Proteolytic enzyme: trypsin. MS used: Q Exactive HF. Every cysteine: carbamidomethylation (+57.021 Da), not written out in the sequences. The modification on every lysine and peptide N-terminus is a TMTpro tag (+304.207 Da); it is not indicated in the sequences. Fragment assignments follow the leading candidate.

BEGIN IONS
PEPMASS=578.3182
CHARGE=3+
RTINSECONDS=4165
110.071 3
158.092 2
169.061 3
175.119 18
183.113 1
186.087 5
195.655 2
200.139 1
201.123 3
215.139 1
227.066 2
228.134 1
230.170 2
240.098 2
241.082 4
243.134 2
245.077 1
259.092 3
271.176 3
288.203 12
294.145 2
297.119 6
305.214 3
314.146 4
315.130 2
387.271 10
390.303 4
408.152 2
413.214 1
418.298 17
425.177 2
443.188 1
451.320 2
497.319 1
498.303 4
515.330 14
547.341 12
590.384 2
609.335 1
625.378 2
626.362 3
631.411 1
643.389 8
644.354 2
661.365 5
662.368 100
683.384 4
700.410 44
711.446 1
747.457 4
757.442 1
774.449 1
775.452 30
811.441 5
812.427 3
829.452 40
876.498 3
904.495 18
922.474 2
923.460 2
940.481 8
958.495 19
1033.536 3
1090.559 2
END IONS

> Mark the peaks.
{"y1 +R": 175.119, "y2 +I": 288.203, "y3 +V": 387.271, "y4 +Q": 515.330, "y5 +Q": 643.389, "y6 +G": 700.410, "y7 +E": 829.452, "y8 +E": 958.495, "b1 +I": 418.298, "b2 +E": 547.341, "b3 +D": 662.368, "b4 +L": 775.452, "b5 +E": 904.495, "b6 +E": 1033.536, "b7 +G": 1090.559, "y1-17": 158.092, "y2-17": 271.176, "y4-18": 497.319, "y4-17": 498.303, "y5-17": 626.362, "y6-17": 683.384, "y7-18": 811.441, "y7-17": 812.427, "y8-18": 940.481, "b3-18": 644.354, "b4-18": 757.442, "a1": 390.303, "a4": 747.457, "a5": 876.498, "GQ internal": 186.087, "QV-28 internal": 200.139, "LE-28 internal": 215.139, "ED-18 internal": 227.066, "QV internal": 228.134, "EE-18 internal": 241.082, "LE internal": 243.134, "ED internal": 245.077, "EE internal": 259.092, "EGQ-18 internal": 297.119, "GQQ internal": 314.146, "EGQ internal": 315.130, "GQQV internal": 413.214, "EGQQ internal": 443.188, "whole tag": 305.214}

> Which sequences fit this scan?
{"IEDLEEGQQVIR": 0.99}

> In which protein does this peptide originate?
Cytoskeleton-associated protein 5 (Ckap5, A0A8I6ALB1), residues 1663 to 1674.

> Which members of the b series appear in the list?
b1, b2, b3, b4, b5, b6 and b7.

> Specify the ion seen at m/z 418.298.
The peak at m/z 418.298 is assigned to b1, which represents the first residue (I), charge 1+.

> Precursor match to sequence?
Using the theoretical m/z of 578.3182, one obtains an error of 0.0 ppm.